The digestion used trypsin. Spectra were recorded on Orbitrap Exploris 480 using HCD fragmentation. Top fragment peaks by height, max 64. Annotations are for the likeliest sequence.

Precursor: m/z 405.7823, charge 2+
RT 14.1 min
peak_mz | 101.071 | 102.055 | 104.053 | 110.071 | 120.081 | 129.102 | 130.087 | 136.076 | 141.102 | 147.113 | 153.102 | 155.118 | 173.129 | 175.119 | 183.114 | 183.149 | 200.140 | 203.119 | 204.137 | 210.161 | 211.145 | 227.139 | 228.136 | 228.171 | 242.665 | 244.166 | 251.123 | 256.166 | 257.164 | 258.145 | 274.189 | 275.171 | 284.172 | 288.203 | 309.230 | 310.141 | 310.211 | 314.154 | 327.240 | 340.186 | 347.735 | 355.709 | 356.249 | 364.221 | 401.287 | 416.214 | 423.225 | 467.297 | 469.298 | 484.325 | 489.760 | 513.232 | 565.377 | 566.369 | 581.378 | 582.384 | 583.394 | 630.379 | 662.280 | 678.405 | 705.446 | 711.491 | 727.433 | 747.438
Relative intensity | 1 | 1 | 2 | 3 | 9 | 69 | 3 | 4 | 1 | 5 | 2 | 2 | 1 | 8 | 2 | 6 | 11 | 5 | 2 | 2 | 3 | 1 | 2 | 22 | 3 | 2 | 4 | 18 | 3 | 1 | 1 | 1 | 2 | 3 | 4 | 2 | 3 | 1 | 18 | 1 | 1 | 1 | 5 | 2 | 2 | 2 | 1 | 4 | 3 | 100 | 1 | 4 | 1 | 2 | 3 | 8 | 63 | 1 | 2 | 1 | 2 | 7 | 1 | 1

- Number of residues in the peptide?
  It contains 7 residues.

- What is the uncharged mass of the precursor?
  The calculation (m/z − 1.00728) × 2 returns 809.550 Da.

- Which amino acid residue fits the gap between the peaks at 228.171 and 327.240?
  They sit 99.069 apart, and that matches valine (V) (residue mass 99.068).

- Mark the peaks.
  {"y1": 175.119, "b4-NH3^2": 204.137, "b2-H2O": 210.161, "b2-NH3": 211.145, "b2": 228.171, "y4^2": 242.665, "y2-NH3": 257.164, "y2": 274.189, "b3-H2O": 309.230, "b3-NH3": 310.211, "b3": 327.240, "y6-NH3^2": 347.735, "y6^2": 356.249, "y4-NH3": 467.297, "y4": 484.325, "y5-NH3": 566.369, "y5": 583.394, "y6": 711.491}

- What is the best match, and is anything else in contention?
  VKVPIVR (98%)

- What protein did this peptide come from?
  O-phosphoserine--tRNA(Cys) ligase (sepS, Q6LZE1, Methanococcus maripaludis), residues 492 to 498 (other genes whose proteins hold it: 1).